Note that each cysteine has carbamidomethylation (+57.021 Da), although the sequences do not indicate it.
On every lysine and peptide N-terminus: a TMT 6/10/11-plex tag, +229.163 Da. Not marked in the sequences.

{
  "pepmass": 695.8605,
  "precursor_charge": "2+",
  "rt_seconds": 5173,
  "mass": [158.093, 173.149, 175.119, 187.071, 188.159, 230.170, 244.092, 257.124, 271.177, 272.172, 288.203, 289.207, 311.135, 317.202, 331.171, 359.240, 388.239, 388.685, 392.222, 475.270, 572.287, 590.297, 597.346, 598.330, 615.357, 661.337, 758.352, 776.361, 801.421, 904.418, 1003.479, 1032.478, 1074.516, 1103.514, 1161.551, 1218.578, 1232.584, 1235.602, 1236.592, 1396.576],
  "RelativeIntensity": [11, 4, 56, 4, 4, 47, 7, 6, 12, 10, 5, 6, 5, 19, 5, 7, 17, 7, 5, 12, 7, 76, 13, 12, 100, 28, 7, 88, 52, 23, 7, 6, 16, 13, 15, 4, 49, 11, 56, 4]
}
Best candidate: SASDADQQALR (0.99)
Molecular formula: C53[13C]4H96N17[15N]O22
Precursor mass error: +1.0 ppm
Backbone bonds with an ion: 10 of 10
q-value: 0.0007
From protein: Inter-alpha-trypsin inhibitor heavy chain H4 (ITIH4, Q14624)
Protein positions: 562-572
Precursor neutral mass: 1389.706 Da
Peptide ends: one end was not made by the enzyme
Residues whose order the peaks leave open: none
Labelled peaks: y1 175.119; y2 288.203; y3 359.240; y5 615.357; y7 801.421; y9 1003.479; y10 1074.516; b1 317.202; b2 388.239; b3 475.270; b4 590.297; b5 661.337; b6 776.361; b7 904.418; b8 1032.478; b9 1103.514; y1-NH3 158.093; y2-NH3 271.177; y5-NH3 598.330; b4-H2O 572.287; b6-H2O 758.352; a1 289.207; internal DA 187.071; internal DQ 244.092; internal QQ 257.124; intact tag 230.170

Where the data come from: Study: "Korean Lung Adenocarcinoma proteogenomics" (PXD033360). The sample derives from Homo sapiens. Conditions of this sample: material: lung tissue; clinical group: never-smoker lung adenocarcinoma without EGFR or ALK alteration; extract: tryptic peptides, high-pH reversed-phase fraction, global proteome; fraction: 7. Digested with trypsin. Run on Q Exactive, fragmented with HCD.